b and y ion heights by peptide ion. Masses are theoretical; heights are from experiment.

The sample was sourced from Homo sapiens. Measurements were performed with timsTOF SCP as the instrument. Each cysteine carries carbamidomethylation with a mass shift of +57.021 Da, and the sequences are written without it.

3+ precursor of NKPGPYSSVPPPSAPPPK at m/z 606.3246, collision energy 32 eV
244.166	19	y2
247.640	17	b5++
340.198	15	b3
341.218	52	y3
347.200	11	y7++
395.727	62	y8++
397.219	14	b4
416.203	15	b8++
438.271	51	y4
444.253	100	y9++
465.738	20	b9++
494.272	7	b5
509.308	17	y5
562.790	18	b11++
596.340	16	y6
657.336	19	b6
662.351	13	y13++
693.393	61	y7
744.367	2	b7
787.914	17	y16++
790.446	24	y8
831.400	15	b8
887.499	27	y9
930.468	27	b9
986.567	8	y10
1027.521	14	b10
1073.599	8	y11

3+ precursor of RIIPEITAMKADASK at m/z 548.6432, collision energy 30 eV
234.145	49	y2
305.182	55	y3
305.190	66	b5++
361.732	52	b6++
375.694	79	y7++
383.277	59	b3
411.213	42	y8++
412.255	71	b7++
420.209	48	y4
461.737	74	y9++
491.246	50	y5
609.372	100	b5
619.341	74	y6
631.326	55	y12++
670.374	45	b12++
722.456	30	b6
750.381	80	y7
821.419	59	y8
823.504	56	b7
894.541	29	b8
922.466	39	y9
1025.581	31	b9
1035.550	34	y10
1261.646	31	y12

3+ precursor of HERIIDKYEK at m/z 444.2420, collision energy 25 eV
276.155	39	y2
382.706	5	b6++
423.210	58	b3
439.219	47	y3
446.754	61	b7++
528.285	68	b8++
592.807	100	b9++
597.330	59	y9++
649.378	50	b5
682.341	34	y5
764.405	46	b6
892.500	50	b7

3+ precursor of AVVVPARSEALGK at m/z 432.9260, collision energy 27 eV
388.255	34	y4
464.764	100	y9++
514.298	49	y10++
563.833	45	y11++
613.367	18	y12++
760.431	26	y7
831.468	21	y8
928.521	33	y9
1027.589	27	y10

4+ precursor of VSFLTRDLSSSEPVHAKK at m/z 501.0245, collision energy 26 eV
242.156	57	y4++
340.216	74	y6++
346.245	66	y3
483.304	78	y4
491.769	64	y9++
535.285	100	y10++
582.372	50	y5
661.833	84	b12++
679.425	83	y6
777.915	99	y14++
808.468	43	y7
819.436	27	b7
834.457	31	y15++
895.500	23	y8

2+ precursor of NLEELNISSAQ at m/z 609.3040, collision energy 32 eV
228.134	43	b2
305.146	32	y3
357.177	44	b3
392.178	100	y4
486.219	67	b4
505.262	62	y5
599.304	58	b5
713.346	28	b6
732.389	29	y7
826.430	54	b7
913.463	34	b8
1071.532	37	b10
1103.558	58	y10